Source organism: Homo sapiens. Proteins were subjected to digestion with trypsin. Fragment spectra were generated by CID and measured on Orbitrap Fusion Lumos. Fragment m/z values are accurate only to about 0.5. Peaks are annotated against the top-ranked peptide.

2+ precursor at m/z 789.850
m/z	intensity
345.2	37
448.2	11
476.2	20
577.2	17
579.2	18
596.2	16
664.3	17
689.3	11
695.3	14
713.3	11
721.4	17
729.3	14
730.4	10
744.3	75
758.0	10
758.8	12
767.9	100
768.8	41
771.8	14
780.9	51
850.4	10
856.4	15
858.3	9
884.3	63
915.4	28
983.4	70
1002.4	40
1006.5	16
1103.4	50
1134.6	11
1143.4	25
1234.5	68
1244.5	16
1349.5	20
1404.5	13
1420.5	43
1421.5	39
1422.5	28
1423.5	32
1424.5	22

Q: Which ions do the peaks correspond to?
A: [(345.2, "b1"), (448.2, "a2"), (476.2, "b2"), (577.2, "b3"), (579.2, "y4-NH3"), (596.2, "y4"), (664.3, "b4"), (695.3, "y5"), (721.4, "b5"), (780.9, "parent-H2O^2"), (856.4, "a6"), (858.3, "y6"), (884.3, "b6"), (915.4, "y7"), (983.4, "b7"), (1002.4, "y8"), (1103.4, "y9"), (1143.4, "b8"), (1234.5, "y10"), (1244.5, "b9"), (1404.5, "b10")]

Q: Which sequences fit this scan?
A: [TMT6plex]-DMTSGYVC[Carbamidomethyl]TC[Carbamidomethyl]R
Certainty: 99%
Also possible: -

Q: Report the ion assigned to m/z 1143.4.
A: The signal at m/z 1143.4 is annotated b8: the first 8 residues (DMTSGYVC), charge 1+.